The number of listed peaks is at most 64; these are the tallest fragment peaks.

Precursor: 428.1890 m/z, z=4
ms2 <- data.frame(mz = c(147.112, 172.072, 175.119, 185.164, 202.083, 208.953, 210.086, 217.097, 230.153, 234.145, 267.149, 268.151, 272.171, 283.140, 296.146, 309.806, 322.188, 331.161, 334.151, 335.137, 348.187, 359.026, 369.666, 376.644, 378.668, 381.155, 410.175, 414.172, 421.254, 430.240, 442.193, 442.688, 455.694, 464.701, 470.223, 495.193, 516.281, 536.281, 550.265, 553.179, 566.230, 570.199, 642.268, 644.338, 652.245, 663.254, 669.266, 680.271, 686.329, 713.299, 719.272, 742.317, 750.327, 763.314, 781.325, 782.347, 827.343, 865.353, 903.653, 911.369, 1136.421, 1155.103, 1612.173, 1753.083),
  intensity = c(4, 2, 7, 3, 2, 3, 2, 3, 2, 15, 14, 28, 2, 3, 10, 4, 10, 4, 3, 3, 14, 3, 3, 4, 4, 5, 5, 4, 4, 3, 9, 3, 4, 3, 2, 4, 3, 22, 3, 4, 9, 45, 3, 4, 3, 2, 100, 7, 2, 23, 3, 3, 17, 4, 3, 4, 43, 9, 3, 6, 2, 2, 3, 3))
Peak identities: y1 at 147.112, y2 at 234.145, y3 at 348.187, y4 at 570.199, y5 at 669.266, y5++ at 335.137, y6 at 782.347, b4 at 470.223, b6 at 642.268, b7 at 713.299, b8 at 827.343, b8++ at 414.172, b9++ at 464.701, y3-NH3 at 331.161, y4-NH3 at 553.179, y5-NH3 at 652.245, b9-NH3 at 911.369, b9-H2O++ at 455.694, internal NS at 202.083
Possible identities:
1) FNAHGDANTIVC[Cysteinyl]NSK (prob. 0.90)
Modified residues: cysteinylation on C12
Monoisotopic mass: 1708.7297 Da
Mass error: -1.7 ppm
Share of listed intensity explained: 54%
Bonds covered: 10 of 14
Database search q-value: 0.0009
Protein: Galectin-1 (LGALS1, P09382)
Location: 50-64
Order not fixed by the main ion series: F1-H4, G5-D6

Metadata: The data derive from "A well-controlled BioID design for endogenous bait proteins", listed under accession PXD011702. The sample analysed here came from Homo sapiens. The protein sample was treated with trypsin for digestion. Instrument | Q Exactive. Charge deconvolution was applied to those fragments whose charge was readable.